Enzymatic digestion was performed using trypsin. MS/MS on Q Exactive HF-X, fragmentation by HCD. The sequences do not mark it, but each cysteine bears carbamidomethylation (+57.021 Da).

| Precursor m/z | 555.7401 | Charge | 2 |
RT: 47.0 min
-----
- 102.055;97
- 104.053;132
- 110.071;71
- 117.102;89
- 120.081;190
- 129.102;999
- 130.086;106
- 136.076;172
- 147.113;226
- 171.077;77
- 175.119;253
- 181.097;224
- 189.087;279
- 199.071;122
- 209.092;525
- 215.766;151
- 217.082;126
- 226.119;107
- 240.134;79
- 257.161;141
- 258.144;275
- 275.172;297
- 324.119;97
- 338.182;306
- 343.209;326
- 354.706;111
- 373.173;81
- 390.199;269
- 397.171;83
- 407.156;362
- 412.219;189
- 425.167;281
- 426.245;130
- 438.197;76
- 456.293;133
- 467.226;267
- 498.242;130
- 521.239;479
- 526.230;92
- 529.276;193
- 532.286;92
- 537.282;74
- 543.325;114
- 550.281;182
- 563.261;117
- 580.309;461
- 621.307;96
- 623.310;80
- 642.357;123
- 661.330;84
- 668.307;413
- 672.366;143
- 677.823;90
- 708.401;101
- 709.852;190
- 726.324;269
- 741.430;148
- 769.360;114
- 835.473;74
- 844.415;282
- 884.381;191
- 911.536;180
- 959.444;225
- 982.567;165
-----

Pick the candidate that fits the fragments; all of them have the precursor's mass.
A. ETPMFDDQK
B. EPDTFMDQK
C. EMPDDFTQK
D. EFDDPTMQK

The answer is B. b and y ions matched in the spectrum: 3 for A, 7 for B, 2 for C and 2 for D.

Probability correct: 90%
Fragment matches: 147.113 y1; 275.172 y2; 390.199 y3; 521.239 y4; 668.307 y5; 769.360 y6; 884.381 y7; 129.102 y1-H2O; 130.086 y1-NH3; 257.161 y2-H2O; 258.144 y2-NH3; 373.173 y3-NH3; 209.092 b2-H2O; 324.119 b3-H2O; 425.167 b4-H2O; 102.055 a1; 104.053 immonium M; 120.081 immonium F
Looks chimeric with: RVSISEGDDKIEYR (3+), giving 175.119 y1; 338.182 y2; 343.209 b3; 456.293 b4; 467.226 y3; 543.325 b5; 580.309 y4; 672.366 b6; 708.401 y5; 844.415 b8; 959.444 b9